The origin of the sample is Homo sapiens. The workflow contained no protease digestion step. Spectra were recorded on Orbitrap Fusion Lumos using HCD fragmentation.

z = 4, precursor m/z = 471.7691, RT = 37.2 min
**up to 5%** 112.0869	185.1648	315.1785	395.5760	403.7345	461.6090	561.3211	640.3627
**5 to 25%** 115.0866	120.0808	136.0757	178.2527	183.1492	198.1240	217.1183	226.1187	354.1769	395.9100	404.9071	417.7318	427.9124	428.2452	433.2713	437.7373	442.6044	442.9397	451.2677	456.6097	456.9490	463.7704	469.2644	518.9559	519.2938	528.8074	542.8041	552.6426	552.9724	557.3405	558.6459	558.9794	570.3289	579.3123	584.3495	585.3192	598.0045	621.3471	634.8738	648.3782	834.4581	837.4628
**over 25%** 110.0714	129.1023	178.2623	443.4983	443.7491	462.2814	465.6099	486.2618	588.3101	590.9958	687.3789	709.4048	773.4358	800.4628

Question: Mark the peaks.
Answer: y2 at 217.1183; y5 at 588.3101; y6 at 687.3789; y7 at 800.4628; y8²⁺ at 469.2644; y12²⁺ at 709.4048; y13²⁺ at 773.4358; y14²⁺ at 837.4628; y14³⁺ at 558.6459; y15³⁺ at 590.9958; y15⁴⁺ at 443.4983; b7 at 834.4581; b7²⁺ at 417.7318; b9²⁺ at 542.8041; b11-NH3²⁺ at 640.3627; a2 at 183.1492; int. PQ-CO at 198.1240; int. PQ at 226.1187; int. PQQ at 354.1769; imm(H) at 110.0714; imm(R-NH3) at 112.0869; y15⁴⁺+i at 443.7491; y14³⁺+i at 558.9794

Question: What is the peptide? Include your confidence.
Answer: LPQQPRNLHLVSRQPT, 99%